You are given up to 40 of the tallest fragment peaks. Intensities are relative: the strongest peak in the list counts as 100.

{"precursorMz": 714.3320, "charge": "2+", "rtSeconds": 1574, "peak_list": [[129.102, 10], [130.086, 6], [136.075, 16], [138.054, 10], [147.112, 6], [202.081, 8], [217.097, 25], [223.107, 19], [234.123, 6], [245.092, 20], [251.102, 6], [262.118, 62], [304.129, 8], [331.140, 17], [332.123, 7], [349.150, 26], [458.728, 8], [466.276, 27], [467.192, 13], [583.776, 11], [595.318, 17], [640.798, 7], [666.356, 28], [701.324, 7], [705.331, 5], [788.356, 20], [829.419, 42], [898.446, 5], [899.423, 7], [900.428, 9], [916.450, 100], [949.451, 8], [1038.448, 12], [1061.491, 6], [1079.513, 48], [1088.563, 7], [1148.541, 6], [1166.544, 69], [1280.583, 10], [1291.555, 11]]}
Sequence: FNSYSYAEYRK (near certain)
Chemical formula: C66H90N16O20
Theoretical neutral mass: 1426.6517 Da
Backbone bonds with an ion: 9 of 10
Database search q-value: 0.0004
Protein match: Thioredoxin family protein (Fjoh_0571, A5FMG8)
Position in protein: 10-20
Neutral mass: 1426.649 Da
Peptide ends: one end was not made by the enzyme
Identified fragments: 129.102 (y1-H2O), 130.086 (y1-NH3), 136.075 (imm. Y), 147.112 (y1), 202.081 (internal NS), 223.107 (internal SY-CO), 234.123 (a2), 245.092 (b2-NH3), 251.102 (internal SY), 262.118 (b2), 331.140 (b3-H2O), 332.123 (b3-NH3), 349.150 (b3), 458.728 (y7++), 466.276 (y3), 583.776 (y9++), 595.318 (y4), 640.798 (y10++), 666.356 (y5), 705.331 (precursor-H2O++), 829.419 (y6), 898.446 (y7-H2O), 899.423 (y7-NH3), 916.450 (y7), 1079.513 (y8), 1148.541 (y9-H2O), 1166.544 (y9), 1280.583 (y10)

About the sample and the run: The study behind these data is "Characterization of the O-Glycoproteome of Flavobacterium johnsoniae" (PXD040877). This one is from Flavobacterium johnsoniae UW101. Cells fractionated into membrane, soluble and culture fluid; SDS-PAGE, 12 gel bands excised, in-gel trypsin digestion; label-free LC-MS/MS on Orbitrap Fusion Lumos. Sample conditions: strain: UW101; extract: SDS-PAGE gel bands, trypsin digest. The protease here was trypsin. The mass spectrometer used for acquisition was Orbitrap Fusion Lumos.